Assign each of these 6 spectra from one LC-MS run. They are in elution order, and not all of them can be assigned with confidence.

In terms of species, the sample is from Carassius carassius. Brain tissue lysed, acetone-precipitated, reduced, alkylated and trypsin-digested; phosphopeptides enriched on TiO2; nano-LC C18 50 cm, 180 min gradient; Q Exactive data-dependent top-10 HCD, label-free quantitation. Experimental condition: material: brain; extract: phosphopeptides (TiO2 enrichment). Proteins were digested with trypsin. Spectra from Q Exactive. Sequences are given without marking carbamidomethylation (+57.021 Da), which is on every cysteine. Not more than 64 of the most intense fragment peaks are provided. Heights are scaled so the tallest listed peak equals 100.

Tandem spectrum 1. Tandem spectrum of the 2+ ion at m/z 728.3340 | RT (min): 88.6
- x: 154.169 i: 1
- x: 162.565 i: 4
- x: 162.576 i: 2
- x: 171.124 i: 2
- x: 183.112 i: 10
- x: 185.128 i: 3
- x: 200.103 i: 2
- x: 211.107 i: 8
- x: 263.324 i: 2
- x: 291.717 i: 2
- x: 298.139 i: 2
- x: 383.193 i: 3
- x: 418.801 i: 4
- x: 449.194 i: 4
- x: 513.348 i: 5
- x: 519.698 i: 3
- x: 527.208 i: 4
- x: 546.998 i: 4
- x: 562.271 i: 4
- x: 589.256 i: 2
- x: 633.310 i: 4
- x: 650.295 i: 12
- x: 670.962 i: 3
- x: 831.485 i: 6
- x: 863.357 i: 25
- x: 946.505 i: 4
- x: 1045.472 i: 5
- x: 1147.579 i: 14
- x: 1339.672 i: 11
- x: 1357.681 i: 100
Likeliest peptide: [Acetyl]-S[Phospho]VSNDFGNPLRK - 90%
Fragment annotation:
- x: 154.169 i: 1 annotation: n/a
- x: 162.565 i: 4 annotation: n/a
- x: 162.576 i: 2 annotation: n/a
- x: 171.124 i: 2 annotation: n/a
- x: 183.112 i: 10 annotation: n/a
- x: 185.128 i: 3 annotation: n/a
- x: 200.103 i: 2 annotation: n/a
- x: 211.107 i: 8 annotation: b_2-98
- x: 263.324 i: 2 annotation: n/a
- x: 291.717 i: 2 annotation: n/a
- x: 298.139 i: 2 annotation: b_3-98
- x: 383.193 i: 3 annotation: n/a
- x: 418.801 i: 4 annotation: n/a
- x: 449.194 i: 4 annotation: n/a
- x: 513.348 i: 5 annotation: y_4
- x: 519.698 i: 3 annotation: n/a
- x: 527.208 i: 4 annotation: b_5-98
- x: 546.998 i: 4 annotation: n/a
- x: 562.271 i: 4 annotation: n/a
- x: 589.256 i: 2 annotation: n/a
- x: 633.310 i: 4 annotation: n/a
- x: 650.295 i: 12 annotation: n/a
- x: 670.962 i: 3 annotation: n/a
- x: 831.485 i: 6 annotation: y_7
- x: 863.357 i: 25 annotation: n/a
- x: 946.505 i: 4 annotation: y_8
- x: 1045.472 i: 5 annotation: n/a
- x: 1147.579 i: 14 annotation: y_10
- x: 1339.672 i: 11 annotation: n/a
- x: 1357.681 i: 100 annotation: n/a

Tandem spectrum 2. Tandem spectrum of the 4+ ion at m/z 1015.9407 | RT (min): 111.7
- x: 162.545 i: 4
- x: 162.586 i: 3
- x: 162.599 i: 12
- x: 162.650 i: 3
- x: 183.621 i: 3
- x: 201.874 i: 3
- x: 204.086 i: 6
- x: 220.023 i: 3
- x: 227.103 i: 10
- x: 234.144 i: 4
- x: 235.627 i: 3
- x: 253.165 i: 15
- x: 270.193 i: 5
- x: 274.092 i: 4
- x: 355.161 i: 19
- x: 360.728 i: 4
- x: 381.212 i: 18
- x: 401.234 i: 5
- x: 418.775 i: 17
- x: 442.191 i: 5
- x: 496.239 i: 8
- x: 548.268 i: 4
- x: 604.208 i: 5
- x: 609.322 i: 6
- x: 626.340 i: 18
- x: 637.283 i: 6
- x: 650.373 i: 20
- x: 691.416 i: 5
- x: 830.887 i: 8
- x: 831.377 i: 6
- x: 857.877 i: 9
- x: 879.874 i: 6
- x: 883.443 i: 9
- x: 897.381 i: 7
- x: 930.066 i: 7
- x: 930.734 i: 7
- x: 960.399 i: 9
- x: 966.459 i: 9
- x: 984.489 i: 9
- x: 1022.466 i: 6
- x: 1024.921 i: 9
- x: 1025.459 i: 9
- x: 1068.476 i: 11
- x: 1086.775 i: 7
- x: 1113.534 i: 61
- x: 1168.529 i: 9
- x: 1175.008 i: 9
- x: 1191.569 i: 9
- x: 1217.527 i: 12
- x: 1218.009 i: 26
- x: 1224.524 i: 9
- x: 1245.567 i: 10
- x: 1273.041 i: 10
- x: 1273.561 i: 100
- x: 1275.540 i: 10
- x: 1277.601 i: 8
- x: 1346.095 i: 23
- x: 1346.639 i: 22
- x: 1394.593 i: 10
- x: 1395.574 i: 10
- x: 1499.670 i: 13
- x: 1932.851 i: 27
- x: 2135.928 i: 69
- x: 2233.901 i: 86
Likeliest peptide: LRMPQQETECPEQSLSVECGQES[Phospho]PEHSFALDFSK - 90%; alternatively LRMPQQETECPEQSLSVECGQESPEHS[Phospho]FALDFSK - 10%
Fragment annotation for the leading candidate:
- x: 162.545 i: 4 annotation: n/a
- x: 162.586 i: 3 annotation: n/a
- x: 162.599 i: 12 annotation: n/a
- x: 162.650 i: 3 annotation: n/a
- x: 183.621 i: 3 annotation: n/a
- x: 201.874 i: 3 annotation: n/a
- x: 204.086 i: 6 annotation: n/a
- x: 220.023 i: 3 annotation: n/a
- x: 227.103 i: 10 annotation: internal PE
- x: 234.144 i: 4 annotation: y_2
- x: 235.627 i: 3 annotation: n/a
- x: 253.165 i: 15 annotation: b_2-17
- x: 270.193 i: 5 annotation: b_2
- x: 274.092 i: 4 annotation: n/a
- x: 355.161 i: 19 annotation: internal PEQ
- x: 360.728 i: 4 annotation: n/a
- x: 381.212 i: 18 annotation: y_3
- x: 401.234 i: 5 annotation: b_3
- x: 418.775 i: 17 annotation: n/a
- x: 442.191 i: 5 annotation: internal PEQS
- x: 496.239 i: 8 annotation: y_4
- x: 548.268 i: 4 annotation: b_9-18^2
- x: 604.208 i: 5 annotation: n/a
- x: 609.322 i: 6 annotation: y_5
- x: 626.340 i: 18 annotation: b_5
- x: 637.283 i: 6 annotation: b_10^2
- x: 650.373 i: 20 annotation: n/a
- x: 691.416 i: 5 annotation: n/a
- x: 830.887 i: 8 annotation: y_15-98^2
- x: 831.377 i: 6 annotation: n/a
- x: 857.877 i: 9 annotation: b_14^2
- x: 879.874 i: 6 annotation: y_15^2
- x: 883.443 i: 9 annotation: b_7
- x: 897.381 i: 7 annotation: n/a
- x: 930.066 i: 7 annotation: y_24^3
- x: 930.734 i: 7 annotation: n/a
- x: 960.399 i: 9 annotation: n/a
- x: 966.459 i: 9 annotation: n/a
- x: 984.489 i: 9 annotation: b_8
- x: 1022.466 i: 6 annotation: n/a
- x: 1024.921 i: 9 annotation: n/a
- x: 1025.459 i: 9 annotation: n/a
- x: 1068.476 i: 11 annotation: y_19-98^2
- x: 1086.775 i: 7 annotation: n/a
- x: 1113.534 i: 61 annotation: b_9
- x: 1168.529 i: 9 annotation: y_21-98^2
- x: 1175.008 i: 9 annotation: n/a
- x: 1191.569 i: 9 annotation: n/a
- x: 1217.527 i: 12 annotation: y_21^2
- x: 1218.009 i: 26 annotation: n/a
- x: 1224.524 i: 9 annotation: n/a
- x: 1245.567 i: 10 annotation: a_10
- x: 1273.041 i: 10 annotation: y_22-17^2
- x: 1273.561 i: 100 annotation: b_10
- x: 1275.540 i: 10 annotation: n/a
- x: 1277.601 i: 8 annotation: y_11
- x: 1346.095 i: 23 annotation: n/a
- x: 1346.639 i: 22 annotation: y_12-98
- x: 1394.593 i: 10 annotation: y_24^2
- x: 1395.574 i: 10 annotation: n/a
- x: 1499.670 i: 13 annotation: b_12
- x: 1932.851 i: 27 annotation: n/a
- x: 2135.928 i: 69 annotation: y_19-98
- x: 2233.901 i: 86 annotation: y_19

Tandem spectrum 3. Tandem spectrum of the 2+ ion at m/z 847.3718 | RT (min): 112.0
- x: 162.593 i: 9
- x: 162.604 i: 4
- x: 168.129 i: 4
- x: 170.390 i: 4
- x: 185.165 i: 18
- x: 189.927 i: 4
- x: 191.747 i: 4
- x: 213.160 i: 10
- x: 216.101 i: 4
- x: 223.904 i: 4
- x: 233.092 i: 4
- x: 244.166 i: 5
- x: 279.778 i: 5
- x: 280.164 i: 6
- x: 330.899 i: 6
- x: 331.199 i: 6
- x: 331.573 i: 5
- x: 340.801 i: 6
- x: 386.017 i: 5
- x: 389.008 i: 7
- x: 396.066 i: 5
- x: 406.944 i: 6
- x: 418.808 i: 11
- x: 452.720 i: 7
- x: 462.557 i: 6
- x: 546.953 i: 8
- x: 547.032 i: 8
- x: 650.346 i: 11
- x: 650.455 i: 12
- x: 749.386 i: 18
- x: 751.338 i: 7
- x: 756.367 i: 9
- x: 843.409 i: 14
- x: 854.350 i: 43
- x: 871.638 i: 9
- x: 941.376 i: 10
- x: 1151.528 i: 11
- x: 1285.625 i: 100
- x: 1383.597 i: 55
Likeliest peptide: VLYS[Phospho]PISPCVS[Phospho]PSK - 85%
Fragment annotation:
- x: 162.593 i: 9 annotation: n/a
- x: 162.604 i: 4 annotation: n/a
- x: 168.129 i: 4 annotation: n/a
- x: 170.390 i: 4 annotation: n/a
- x: 185.165 i: 18 annotation: a_2
- x: 189.927 i: 4 annotation: n/a
- x: 191.747 i: 4 annotation: n/a
- x: 213.160 i: 10 annotation: b_2
- x: 216.101 i: 4 annotation: n/a
- x: 223.904 i: 4 annotation: n/a
- x: 233.092 i: 4 annotation: n/a
- x: 244.166 i: 5 annotation: n/a
- x: 279.778 i: 5 annotation: n/a
- x: 280.164 i: 6 annotation: n/a
- x: 330.899 i: 6 annotation: n/a
- x: 331.199 i: 6 annotation: y_3
- x: 331.573 i: 5 annotation: n/a
- x: 340.801 i: 6 annotation: n/a
- x: 386.017 i: 5 annotation: n/a
- x: 389.008 i: 7 annotation: n/a
- x: 396.066 i: 5 annotation: n/a
- x: 406.944 i: 6 annotation: n/a
- x: 418.808 i: 11 annotation: n/a
- x: 452.720 i: 7 annotation: n/a
- x: 462.557 i: 6 annotation: n/a
- x: 546.953 i: 8 annotation: n/a
- x: 547.032 i: 8 annotation: n/a
- x: 650.346 i: 11 annotation: n/a
- x: 650.455 i: 12 annotation: n/a
- x: 749.386 i: 18 annotation: n/a
- x: 751.338 i: 7 annotation: n/a
- x: 756.367 i: 9 annotation: y_7-98
- x: 843.409 i: 14 annotation: y_8-98
- x: 854.350 i: 43 annotation: y_7
- x: 871.638 i: 9 annotation: n/a
- x: 941.376 i: 10 annotation: y_8
- x: 1151.528 i: 11 annotation: y_10
- x: 1285.625 i: 100 annotation: n/a
- x: 1383.597 i: 55 annotation: y_12-98

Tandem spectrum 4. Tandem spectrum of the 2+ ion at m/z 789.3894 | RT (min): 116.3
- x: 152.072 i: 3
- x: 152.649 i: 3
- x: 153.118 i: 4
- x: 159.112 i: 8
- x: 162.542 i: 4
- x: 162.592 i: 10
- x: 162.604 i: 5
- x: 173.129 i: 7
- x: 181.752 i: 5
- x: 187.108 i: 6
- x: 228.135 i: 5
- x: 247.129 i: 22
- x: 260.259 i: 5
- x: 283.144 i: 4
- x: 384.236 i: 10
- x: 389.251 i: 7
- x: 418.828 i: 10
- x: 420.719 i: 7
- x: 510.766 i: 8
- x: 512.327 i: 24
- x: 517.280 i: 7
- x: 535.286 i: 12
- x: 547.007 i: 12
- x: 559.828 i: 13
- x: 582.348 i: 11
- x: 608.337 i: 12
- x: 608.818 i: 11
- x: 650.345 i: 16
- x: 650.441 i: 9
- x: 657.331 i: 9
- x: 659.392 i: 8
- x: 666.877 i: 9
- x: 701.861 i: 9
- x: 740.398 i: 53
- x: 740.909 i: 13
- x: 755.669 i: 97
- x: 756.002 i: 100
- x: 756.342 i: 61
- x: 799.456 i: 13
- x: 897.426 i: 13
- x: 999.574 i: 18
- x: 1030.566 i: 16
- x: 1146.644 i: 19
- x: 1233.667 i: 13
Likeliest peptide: NLRKS[Phospho]FASLFSVE - 98%
Fragment annotation:
- x: 152.072 i: 3 annotation: n/a
- x: 152.649 i: 3 annotation: n/a
- x: 153.118 i: 4 annotation: n/a
- x: 159.112 i: 8 annotation: n/a
- x: 162.542 i: 4 annotation: n/a
- x: 162.592 i: 10 annotation: n/a
- x: 162.604 i: 5 annotation: n/a
- x: 173.129 i: 7 annotation: n/a
- x: 181.752 i: 5 annotation: n/a
- x: 187.108 i: 6 annotation: n/a
- x: 228.135 i: 5 annotation: b_2
- x: 247.129 i: 22 annotation: y_2
- x: 260.259 i: 5 annotation: n/a
- x: 283.144 i: 4 annotation: n/a
- x: 384.236 i: 10 annotation: b_3
- x: 389.251 i: 7 annotation: n/a
- x: 418.828 i: 10 annotation: n/a
- x: 420.719 i: 7 annotation: n/a
- x: 510.766 i: 8 annotation: n/a
- x: 512.327 i: 24 annotation: b_4
- x: 517.280 i: 7 annotation: n/a
- x: 535.286 i: 12 annotation: n/a
- x: 547.007 i: 12 annotation: n/a
- x: 559.828 i: 13 annotation: n/a
- x: 582.348 i: 11 annotation: n/a
- x: 608.337 i: 12 annotation: n/a
- x: 608.818 i: 11 annotation: n/a
- x: 650.345 i: 16 annotation: n/a
- x: 650.441 i: 9 annotation: n/a
- x: 657.331 i: 9 annotation: b_11-18^2
- x: 659.392 i: 8 annotation: n/a
- x: 666.877 i: 9 annotation: b_12-98^2
- x: 701.861 i: 9 annotation: n/a
- x: 740.398 i: 53 annotation: precursor-98^2
- x: 740.909 i: 13 annotation: n/a
- x: 755.669 i: 97 annotation: n/a
- x: 756.002 i: 100 annotation: n/a
- x: 756.342 i: 61 annotation: n/a
- x: 799.456 i: 13 annotation: b_7-98
- x: 897.426 i: 13 annotation: b_7
- x: 999.574 i: 18 annotation: b_9-98
- x: 1030.566 i: 16 annotation: n/a
- x: 1146.644 i: 19 annotation: b_10-98
- x: 1233.667 i: 13 annotation: b_11-98

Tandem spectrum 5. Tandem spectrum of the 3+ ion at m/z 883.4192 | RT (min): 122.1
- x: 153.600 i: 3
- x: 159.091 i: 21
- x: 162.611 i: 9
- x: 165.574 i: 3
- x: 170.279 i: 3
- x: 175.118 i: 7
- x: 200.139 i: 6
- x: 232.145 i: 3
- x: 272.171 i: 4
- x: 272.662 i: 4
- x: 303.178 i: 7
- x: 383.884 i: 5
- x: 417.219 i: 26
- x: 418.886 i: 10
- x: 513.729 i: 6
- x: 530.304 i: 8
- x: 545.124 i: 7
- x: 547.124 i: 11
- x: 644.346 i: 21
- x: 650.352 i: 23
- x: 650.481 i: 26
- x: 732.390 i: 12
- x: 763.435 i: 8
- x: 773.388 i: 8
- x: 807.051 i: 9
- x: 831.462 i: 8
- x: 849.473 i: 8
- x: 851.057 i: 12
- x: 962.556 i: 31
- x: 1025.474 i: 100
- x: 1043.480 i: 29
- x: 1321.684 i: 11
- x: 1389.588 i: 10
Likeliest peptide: AKPPNVLEIAQCWSS[Phospho]NENLNQR - 50%; alternatively AKPPNVLEIAQCWS[Phospho]SNENLNQR - 40%
Fragment annotation for the leading candidate:
- x: 153.600 i: 3 annotation: n/a
- x: 159.091 i: 21 annotation: immonium W
- x: 162.611 i: 9 annotation: n/a
- x: 165.574 i: 3 annotation: n/a
- x: 170.279 i: 3 annotation: n/a
- x: 175.118 i: 7 annotation: y_1
- x: 200.139 i: 6 annotation: b_2
- x: 232.145 i: 3 annotation: n/a
- x: 272.171 i: 4 annotation: n/a
- x: 272.662 i: 4 annotation: n/a
- x: 303.178 i: 7 annotation: y_2
- x: 383.884 i: 5 annotation: n/a
- x: 417.219 i: 26 annotation: y_3
- x: 418.886 i: 10 annotation: n/a
- x: 513.729 i: 6 annotation: n/a
- x: 530.304 i: 8 annotation: y_4
- x: 545.124 i: 7 annotation: n/a
- x: 547.124 i: 11 annotation: n/a
- x: 644.346 i: 21 annotation: y_5
- x: 650.352 i: 23 annotation: internal PPNVLE
- x: 650.481 i: 26 annotation: n/a
- x: 732.390 i: 12 annotation: n/a
- x: 763.435 i: 8 annotation: n/a
- x: 773.388 i: 8 annotation: y_6
- x: 807.051 i: 9 annotation: n/a
- x: 831.462 i: 8 annotation: b_8-18
- x: 849.473 i: 8 annotation: b_8
- x: 851.057 i: 12 annotation: n/a
- x: 962.556 i: 31 annotation: b_9
- x: 1025.474 i: 100 annotation: n/a
- x: 1043.480 i: 29 annotation: y_9-98
- x: 1321.684 i: 11 annotation: b_12
- x: 1389.588 i: 10 annotation: y_11-98

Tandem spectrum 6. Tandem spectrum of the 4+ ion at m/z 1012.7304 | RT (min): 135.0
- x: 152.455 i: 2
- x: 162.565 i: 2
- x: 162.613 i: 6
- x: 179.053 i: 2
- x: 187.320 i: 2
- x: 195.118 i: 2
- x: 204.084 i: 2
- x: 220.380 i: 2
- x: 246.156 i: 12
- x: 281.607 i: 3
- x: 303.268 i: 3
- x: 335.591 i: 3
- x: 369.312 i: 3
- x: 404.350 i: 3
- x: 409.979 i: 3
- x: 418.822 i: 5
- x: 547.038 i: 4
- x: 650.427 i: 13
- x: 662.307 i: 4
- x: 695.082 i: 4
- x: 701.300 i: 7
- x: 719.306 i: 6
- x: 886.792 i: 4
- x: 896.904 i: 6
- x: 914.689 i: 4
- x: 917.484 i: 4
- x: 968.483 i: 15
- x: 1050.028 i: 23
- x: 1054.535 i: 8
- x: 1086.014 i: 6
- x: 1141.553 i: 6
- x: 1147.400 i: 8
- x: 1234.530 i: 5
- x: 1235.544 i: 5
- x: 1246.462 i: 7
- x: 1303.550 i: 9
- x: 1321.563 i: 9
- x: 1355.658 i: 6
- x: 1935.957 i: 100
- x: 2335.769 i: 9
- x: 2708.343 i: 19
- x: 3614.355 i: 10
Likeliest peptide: EPTGNHT[Phospho]PPQLSPSLNQAYPNAGSLDVQHLIMQADAR - 35%; alternatively EPTGNHTPPQLS[Phospho]PSLNQAYPNAGSLDVQHLIMQADAR - 15%; alternatively EPT[Phospho]GNHTPPQLSPSLNQAYPNAGSLDVQHLIMQADAR - 5%
Fragment annotation for the leading candidate:
- x: 152.455 i: 2 annotation: n/a
- x: 162.565 i: 2 annotation: n/a
- x: 162.613 i: 6 annotation: n/a
- x: 179.053 i: 2 annotation: n/a
- x: 187.320 i: 2 annotation: n/a
- x: 195.118 i: 2 annotation: n/a
- x: 204.084 i: 2 annotation: n/a
- x: 220.380 i: 2 annotation: n/a
- x: 246.156 i: 12 annotation: y_2
- x: 281.607 i: 3 annotation: n/a
- x: 303.268 i: 3 annotation: n/a
- x: 335.591 i: 3 annotation: n/a
- x: 369.312 i: 3 annotation: n/a
- x: 404.350 i: 3 annotation: n/a
- x: 409.979 i: 3 annotation: n/a
- x: 418.822 i: 5 annotation: n/a
- x: 547.038 i: 4 annotation: n/a
- x: 650.427 i: 13 annotation: n/a
- x: 662.307 i: 4 annotation: n/a
- x: 695.082 i: 4 annotation: n/a
- x: 701.300 i: 7 annotation: n/a
- x: 719.306 i: 6 annotation: b_7-98
- x: 886.792 i: 4 annotation: n/a
- x: 896.904 i: 6 annotation: n/a
- x: 914.689 i: 4 annotation: n/a
- x: 917.484 i: 4 annotation: y_8
- x: 968.483 i: 15 annotation: y_18^2
- x: 1050.028 i: 23 annotation: y_19^2
- x: 1054.535 i: 8 annotation: y_9
- x: 1086.014 i: 6 annotation: n/a
- x: 1141.553 i: 6 annotation: n/a
- x: 1147.400 i: 8 annotation: n/a
- x: 1234.530 i: 5 annotation: b_11-18
- x: 1235.544 i: 5 annotation: b_11-18 13C
- x: 1246.462 i: 7 annotation: n/a
- x: 1303.550 i: 9 annotation: n/a
- x: 1321.563 i: 9 annotation: b_12-18
- x: 1355.658 i: 6 annotation: n/a
- x: 1935.957 i: 100 annotation: y_18
- x: 2335.769 i: 9 annotation: n/a
- x: 2708.343 i: 19 annotation: n/a
- x: 3614.355 i: 10 annotation: n/a